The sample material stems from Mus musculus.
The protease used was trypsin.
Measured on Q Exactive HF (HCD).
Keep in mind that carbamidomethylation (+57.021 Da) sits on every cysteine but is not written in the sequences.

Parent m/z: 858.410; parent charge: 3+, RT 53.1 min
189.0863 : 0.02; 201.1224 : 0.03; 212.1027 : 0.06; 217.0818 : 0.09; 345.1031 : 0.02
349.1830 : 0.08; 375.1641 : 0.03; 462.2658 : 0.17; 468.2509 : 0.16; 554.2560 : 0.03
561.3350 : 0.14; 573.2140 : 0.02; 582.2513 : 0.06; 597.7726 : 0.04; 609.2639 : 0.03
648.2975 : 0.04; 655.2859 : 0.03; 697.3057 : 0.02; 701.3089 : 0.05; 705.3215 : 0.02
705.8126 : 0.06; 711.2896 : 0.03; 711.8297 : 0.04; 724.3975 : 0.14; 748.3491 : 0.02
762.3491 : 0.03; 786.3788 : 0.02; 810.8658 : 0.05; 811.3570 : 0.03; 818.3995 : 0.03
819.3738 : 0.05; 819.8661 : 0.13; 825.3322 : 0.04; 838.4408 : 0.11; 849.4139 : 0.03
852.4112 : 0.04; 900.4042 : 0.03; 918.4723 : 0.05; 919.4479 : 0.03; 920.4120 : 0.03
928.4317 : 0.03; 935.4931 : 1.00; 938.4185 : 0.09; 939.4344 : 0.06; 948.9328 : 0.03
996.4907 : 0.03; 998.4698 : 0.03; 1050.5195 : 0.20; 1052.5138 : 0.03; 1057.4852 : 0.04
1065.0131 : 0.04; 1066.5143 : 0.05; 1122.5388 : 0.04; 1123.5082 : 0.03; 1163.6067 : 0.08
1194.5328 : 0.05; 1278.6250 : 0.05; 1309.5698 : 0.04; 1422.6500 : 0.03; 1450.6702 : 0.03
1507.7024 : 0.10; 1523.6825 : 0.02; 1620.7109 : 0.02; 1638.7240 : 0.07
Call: TDLN(deam)HENLKGGDDLDPNYVLSSR, near certain, 98%
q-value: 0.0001
Observed mass: 2572.208 Da
Order not fixed by the main ion series: T1-D2, G11-D12, S21-R23
Annotation: a2 (189.0863) | internal LS (201.1224) | internal PN (212.1027) | b2 (217.0818) | internal GGDD (345.1031) | y3 (349.1830) | internal PNY (375.1641) | y4 (462.2658) | y8^2 (468.2509) | a5 (554.2560) | y5 (561.3350) | b5 (582.2513) | b12^2 (648.2975) | b13^2 (705.8126) | b6 (711.2896) | y6 (724.3975) | b14^2 (762.3491) | y21^3 (786.3788) | b15-H2O^2 (810.8658) | b15-NH3^2 (811.3570) | y15^2 (818.3995) | b15^2 (819.8661) | b7 (825.3322) | y7 (838.4408) | parent-H2O^3 (852.4112) | y8-NH3 (918.4723) | b8-H2O (920.4120) | y8 (935.4931) | b8 (938.4185) | y18^2 (996.4907) | y9 (1050.5195) | y19^2 (1065.0131) | b9 (1066.5143) | y20^2 (1122.5388) | y10 (1163.6067) | y11 (1278.6250) | y13 (1450.6702) | y14 (1507.7024) | b14 (1523.6825) | b15-H2O (1620.7109) | b15 (1638.7240)